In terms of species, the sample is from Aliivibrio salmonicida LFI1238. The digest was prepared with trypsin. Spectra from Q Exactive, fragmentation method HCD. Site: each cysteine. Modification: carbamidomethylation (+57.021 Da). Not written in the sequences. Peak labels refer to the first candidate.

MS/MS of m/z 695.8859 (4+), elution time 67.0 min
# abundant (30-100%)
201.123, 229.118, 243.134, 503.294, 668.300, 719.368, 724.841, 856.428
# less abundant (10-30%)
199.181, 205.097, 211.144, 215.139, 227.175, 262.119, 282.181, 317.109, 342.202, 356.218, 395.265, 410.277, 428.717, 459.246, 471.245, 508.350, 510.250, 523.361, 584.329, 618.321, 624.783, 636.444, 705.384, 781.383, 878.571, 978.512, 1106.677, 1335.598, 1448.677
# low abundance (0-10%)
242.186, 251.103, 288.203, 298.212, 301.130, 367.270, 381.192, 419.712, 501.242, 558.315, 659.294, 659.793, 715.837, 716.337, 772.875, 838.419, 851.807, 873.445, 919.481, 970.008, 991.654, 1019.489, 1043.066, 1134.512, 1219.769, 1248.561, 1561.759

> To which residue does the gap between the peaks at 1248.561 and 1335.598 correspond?
The match is serine (S): gap 87.037, residue mass 87.032.

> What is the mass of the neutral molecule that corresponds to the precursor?
Take the m/z, subtract 1.00728, multiply what remains by 4, and you get 2779.514 Da.

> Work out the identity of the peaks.
288.203 y2 | 503.294 y4 | 618.321 y5 | 719.368 y6 | 856.428 y7 | 428.717 y7(2+) | 1019.489 y8 | 510.250 y8(2+) | 1134.512 y9 | 1248.561 y10 | 624.783 y10(2+) | 1335.598 y11 | 668.300 y11(2+) | 1448.677 y12 | 724.841 y12(2+) | 1561.759 y13 | 781.383 y13(2+) | 873.445 y15(2+) | 978.512 y17(2+) | 229.118 b2 | 342.202 b3 | 471.245 b4 | 584.329 b5 | 1106.677 b10 | 1219.769 b11 | 838.419 y7-H2O | 419.712 y7-H2O(2+) | 501.242 y8-H2O(2+) | 659.294 y11-H2O(2+) | 659.793 y11-NH3(2+) | 715.837 y12-H2O(2+) | 772.875 y13-NH3(2+) | 970.008 y17-NH3(2+) | 201.123 a2 | 199.181 internal II-CO | 211.144 internal PL | 215.139 internal IE-CO | 227.175 internal II | 242.186 internal IK | 243.134 internal IE | 282.181 internal PLA | 298.212 internal LAI | 301.130 internal YH | 317.109 internal SND | 356.218 internal IIE | 395.265 internal PLAI | 410.277 internal KPLA | 508.350 internal PLAIL | 716.337 y12-H2O(2+)+i

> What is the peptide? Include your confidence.
DIIEIIKPLAILLSNDYHTDSQIR
How sure: very strong, 99%

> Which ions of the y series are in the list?
y2, y4, y5, y6, y7, y8, y9, y10, y11, y12, y13, y15 and y17.

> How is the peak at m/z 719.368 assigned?
Ion y6 is the peak at m/z 719.368: the last 6 residues (TDSQIR), charge 1+.